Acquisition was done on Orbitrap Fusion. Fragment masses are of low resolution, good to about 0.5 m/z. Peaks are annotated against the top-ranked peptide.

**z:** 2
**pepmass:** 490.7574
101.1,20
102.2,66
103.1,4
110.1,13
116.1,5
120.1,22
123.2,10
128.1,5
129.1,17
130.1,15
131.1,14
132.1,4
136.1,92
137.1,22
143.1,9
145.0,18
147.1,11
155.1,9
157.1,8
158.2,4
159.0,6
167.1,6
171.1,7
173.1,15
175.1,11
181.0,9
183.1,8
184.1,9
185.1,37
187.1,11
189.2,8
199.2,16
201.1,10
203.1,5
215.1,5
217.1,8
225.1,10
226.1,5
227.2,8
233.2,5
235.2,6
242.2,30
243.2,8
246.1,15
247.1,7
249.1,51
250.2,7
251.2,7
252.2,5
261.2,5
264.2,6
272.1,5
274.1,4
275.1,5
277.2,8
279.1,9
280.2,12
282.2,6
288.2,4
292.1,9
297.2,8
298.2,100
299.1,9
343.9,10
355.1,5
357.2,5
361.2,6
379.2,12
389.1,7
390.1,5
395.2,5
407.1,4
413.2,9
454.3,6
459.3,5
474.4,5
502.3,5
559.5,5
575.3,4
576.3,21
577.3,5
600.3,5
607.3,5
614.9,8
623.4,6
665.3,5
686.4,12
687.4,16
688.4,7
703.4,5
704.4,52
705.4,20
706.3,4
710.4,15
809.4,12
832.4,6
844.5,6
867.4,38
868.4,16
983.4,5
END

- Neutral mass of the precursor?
  From (m/z − 1.00728) × 2 we get 979.500 Da.

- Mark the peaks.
  y1 +R(+10.01) 185.1, y2 +L 298.2, y3 +D 413.2, y4 +Y 576.3, y5 +Q 704.4, y6 +Y 867.4, b2 +IY 277.2, y1-H2O 167.1, y2-H2O 280.2, y3-H2O 395.2, y5-H2O 686.4, y5-NH3 687.4, b5-H2O 665.3, a2 249.1, imm. Y 136.1, y4 isotope 577.3, y5-NH3 isotope 688.4, y5 isotope 705.4, y6 isotope 868.4

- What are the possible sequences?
  IYQYDLR(+10.01)
Certainty: high
Other contenders: -

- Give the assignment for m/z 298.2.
  That peak, m/z 298.2, is y2: the last 2 residues (LR), charge 1+.

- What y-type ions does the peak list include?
  y1, y2, y3, y4, y5 and y6.

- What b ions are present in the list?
  b2.